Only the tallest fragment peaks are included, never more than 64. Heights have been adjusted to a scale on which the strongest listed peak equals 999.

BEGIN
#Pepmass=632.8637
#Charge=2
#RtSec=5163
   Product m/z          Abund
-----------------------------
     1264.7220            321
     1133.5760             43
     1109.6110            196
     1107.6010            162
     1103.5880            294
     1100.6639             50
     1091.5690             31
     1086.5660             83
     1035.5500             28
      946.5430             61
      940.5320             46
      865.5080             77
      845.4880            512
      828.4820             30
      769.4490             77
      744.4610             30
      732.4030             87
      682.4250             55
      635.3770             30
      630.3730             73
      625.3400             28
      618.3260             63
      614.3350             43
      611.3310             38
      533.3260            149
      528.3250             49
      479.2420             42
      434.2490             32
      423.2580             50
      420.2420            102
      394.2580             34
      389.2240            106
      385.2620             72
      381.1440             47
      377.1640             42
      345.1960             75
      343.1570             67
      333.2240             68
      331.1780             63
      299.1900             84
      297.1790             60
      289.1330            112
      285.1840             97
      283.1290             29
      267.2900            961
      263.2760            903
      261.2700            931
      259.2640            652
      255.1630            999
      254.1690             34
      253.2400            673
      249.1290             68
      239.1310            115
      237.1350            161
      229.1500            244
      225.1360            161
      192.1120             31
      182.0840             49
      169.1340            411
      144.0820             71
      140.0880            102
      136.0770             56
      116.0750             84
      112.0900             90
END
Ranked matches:
  (tmtpro)-DIPRPVTY: tentative
Neutral mass: 1263.713 Da
Fragment ions: 182.0840 y1 | 283.1290 y2 | 732.4030 y6 | 845.4880 y7 | 420.2420 b1 | 533.3260 b2 | 630.3730 b3 | 618.3260 y5-NH3 | 769.4490 b4-NH3 | 1264.7220 prec | 136.0770 immonium Y

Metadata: The sample is from Cricetulus griseus. The sample: run type: fraction series; strain: CHO-K1 GS; material: cells; extract: tryptic peptides, high pH reversed-phase fraction; fraction: fraction 2. Enzyme used for proteolysis: trypsin. Run on timsTOF Pro.